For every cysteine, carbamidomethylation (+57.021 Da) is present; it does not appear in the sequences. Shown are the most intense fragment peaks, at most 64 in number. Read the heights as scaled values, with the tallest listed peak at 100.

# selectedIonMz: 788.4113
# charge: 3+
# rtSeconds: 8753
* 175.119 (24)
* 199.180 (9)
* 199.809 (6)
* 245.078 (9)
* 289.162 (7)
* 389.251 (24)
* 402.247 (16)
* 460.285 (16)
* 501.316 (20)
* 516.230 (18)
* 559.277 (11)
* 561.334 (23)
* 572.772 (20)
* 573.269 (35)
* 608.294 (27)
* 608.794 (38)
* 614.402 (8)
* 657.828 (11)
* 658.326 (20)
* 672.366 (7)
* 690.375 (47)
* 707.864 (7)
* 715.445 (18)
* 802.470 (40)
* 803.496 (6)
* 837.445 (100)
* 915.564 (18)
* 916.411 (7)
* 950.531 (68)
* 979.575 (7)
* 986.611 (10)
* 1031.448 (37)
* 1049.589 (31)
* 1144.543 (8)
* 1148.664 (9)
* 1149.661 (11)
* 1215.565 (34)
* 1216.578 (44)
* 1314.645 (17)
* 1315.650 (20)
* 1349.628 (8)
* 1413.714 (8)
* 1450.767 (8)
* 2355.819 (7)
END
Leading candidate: DEDDKTVLDLAVVLFETATLR - almost certain
PTMs: none
Calculated monoisotopic mass: 2362.2268 Da
Precursor error: -6.2 ppm
Explained intensity: 72%
Bond coverage: 13 of 20
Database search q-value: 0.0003
Protein match: Endoplasmin (Hsp90b1, G3HQM6)
Precursor neutral mass: 2362.212 Da
Order taken from the database: D1-E2, D3-L8, T19-L20
Interpreted peaks:
y1 175.12
b2 245.08
y3 389.25
y4 460.29
b9^2+ 516.23
y5 561.33
b10^2+ 572.77
b11^2+ 608.29
b11^2+ isotope 608.79
b12^2+ 657.83
y6-H2O 672.37
y6 690.38
y7 837.45
b8 916.41
y8 950.53
b9 1031.45
y9 1049.59
b10 1144.54
y10 1148.66
y10 isotope 1149.66
b11 1215.57
b11 isotope 1216.58
b12 1314.65
b12 isotope 1315.65
b13 1413.71

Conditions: Taxonomy: Cricetulus griseus. The sample: strain: CHO-K1 (monoclonal antibody producing); material: cells; medium: SFM-II; treatment: temperature shift to 31 °C. The proteins had been digested by trypsin. The mass spectrometer used was Orbitrap Eclipse, with HCD as the fragmentation method.